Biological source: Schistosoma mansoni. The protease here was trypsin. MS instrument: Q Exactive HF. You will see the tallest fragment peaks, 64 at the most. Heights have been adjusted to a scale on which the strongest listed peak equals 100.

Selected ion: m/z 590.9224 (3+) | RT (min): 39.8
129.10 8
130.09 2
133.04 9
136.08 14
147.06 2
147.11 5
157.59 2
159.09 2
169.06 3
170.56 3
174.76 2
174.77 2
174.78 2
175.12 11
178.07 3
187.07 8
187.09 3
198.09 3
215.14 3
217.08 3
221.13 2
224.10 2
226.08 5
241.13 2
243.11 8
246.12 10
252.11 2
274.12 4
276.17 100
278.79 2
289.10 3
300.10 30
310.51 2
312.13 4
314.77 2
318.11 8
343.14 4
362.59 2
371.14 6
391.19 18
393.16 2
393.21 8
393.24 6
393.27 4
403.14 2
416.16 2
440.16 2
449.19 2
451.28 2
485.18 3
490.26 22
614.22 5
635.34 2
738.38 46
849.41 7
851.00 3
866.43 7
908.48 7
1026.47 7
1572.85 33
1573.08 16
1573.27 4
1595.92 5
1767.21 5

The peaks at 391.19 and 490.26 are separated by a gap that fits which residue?
The step is 99.07; valine (V) has residue mass 99.07 and matches it.

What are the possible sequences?
EGMANQNC[Carbamidomethyl]QFTVDTR
Confidence in the match: firm

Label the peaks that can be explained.
133.04	C(cam) immonium
169.06	b2-H2O
175.12	y1
187.07	b2
217.08	internal-DT
243.11	internal-NQ
276.17	y2
289.10	internal-C[Carbamidomethyl]Q
300.10	b3-H2O
318.11	b3
371.14	b4-H2O
391.19	y3
485.18	b5-H2O
490.26	y4
614.22	b6-NH3
738.38	y6
849.41	y7-NH3
866.43	y7
1026.47	y8

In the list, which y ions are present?
y1, y2, y3, y4, y6, y7 and y8.

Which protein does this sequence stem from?
Filamin (A0A5K4E8T7), residues 2029 to 2043 (not unique: other genes encoding it, 4).

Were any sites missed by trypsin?
The peptide contains none.